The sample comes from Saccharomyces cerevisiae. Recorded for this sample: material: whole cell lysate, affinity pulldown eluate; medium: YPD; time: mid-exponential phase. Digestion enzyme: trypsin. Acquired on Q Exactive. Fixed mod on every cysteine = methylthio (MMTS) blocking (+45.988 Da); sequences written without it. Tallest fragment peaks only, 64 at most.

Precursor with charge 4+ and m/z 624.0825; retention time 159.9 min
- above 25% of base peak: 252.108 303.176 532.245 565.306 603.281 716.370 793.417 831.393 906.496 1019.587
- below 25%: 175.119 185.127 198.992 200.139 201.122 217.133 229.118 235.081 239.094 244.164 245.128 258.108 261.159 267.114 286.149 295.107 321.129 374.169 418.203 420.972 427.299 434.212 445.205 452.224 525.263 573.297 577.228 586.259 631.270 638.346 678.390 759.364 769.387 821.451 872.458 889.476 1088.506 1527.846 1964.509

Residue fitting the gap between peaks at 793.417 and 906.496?
That is a gap of 113.079, so it matches leucine or isoleucine (L/I) (residue mass 113.084).

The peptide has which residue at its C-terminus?
Arginine, i.e. R.

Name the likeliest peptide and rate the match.
#1 NHSLLIDILKPFEAADLANDQR (0.99)

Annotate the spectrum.
mz,ion
603.281,y5
303.176,y2
532.245,y4
565.306,b5
906.496,b8
716.370,y6
793.417,b7
1019.587,b9
831.393,y7
252.108,b2
452.224,b4
631.270,internal PFEAAD
201.122,internal SL
678.390,b6
245.128,internal PF
434.212,b4-H2O
217.133,internal PF-CO
374.169,internal PFE
445.205,internal PFEA
229.118,internal ID
586.259,y5-NH3
286.149,y2-NH3
175.119,y1
889.476,b16^2+
418.203,y3
321.129,b3-H2O
185.127,internal LA
258.108,internal AAD
235.081,b2-NH3

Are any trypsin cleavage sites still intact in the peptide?
Missed sites: 0.

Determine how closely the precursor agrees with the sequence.
The calculated m/z comes out at 624.0829, for an error of -0.6 ppm.

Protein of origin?
Bud site selection protein 9 (BUD9, P53226), residues 299 to 320.

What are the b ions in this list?
b2, b4, b5, b6, b7, b8, b9 and b16.